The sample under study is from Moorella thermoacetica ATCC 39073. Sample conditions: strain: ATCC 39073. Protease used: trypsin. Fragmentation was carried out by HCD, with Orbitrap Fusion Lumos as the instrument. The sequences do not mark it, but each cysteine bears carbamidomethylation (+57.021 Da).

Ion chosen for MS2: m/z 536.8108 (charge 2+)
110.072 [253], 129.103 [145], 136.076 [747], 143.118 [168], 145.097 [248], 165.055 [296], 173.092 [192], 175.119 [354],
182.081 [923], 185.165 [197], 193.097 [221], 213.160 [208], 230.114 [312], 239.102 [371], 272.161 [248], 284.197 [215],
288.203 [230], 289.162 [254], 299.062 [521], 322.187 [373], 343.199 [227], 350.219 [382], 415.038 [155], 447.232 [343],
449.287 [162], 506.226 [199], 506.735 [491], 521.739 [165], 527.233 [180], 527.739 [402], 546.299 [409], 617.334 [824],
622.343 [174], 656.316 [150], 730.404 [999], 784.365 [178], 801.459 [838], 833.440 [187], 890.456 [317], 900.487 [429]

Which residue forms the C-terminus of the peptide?
Arginine, R.

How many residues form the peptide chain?
Its length is 11 residues.

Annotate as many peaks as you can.
175.119 y1 +R
447.232 y4 +GSQ
546.299 y5 +V
617.334 y6 +A
801.459 y8 +AL
272.161 b3 +TGI
343.199 b4 +A
284.197 internal LAV

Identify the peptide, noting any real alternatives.
1. TGIALAVGSQR (confident)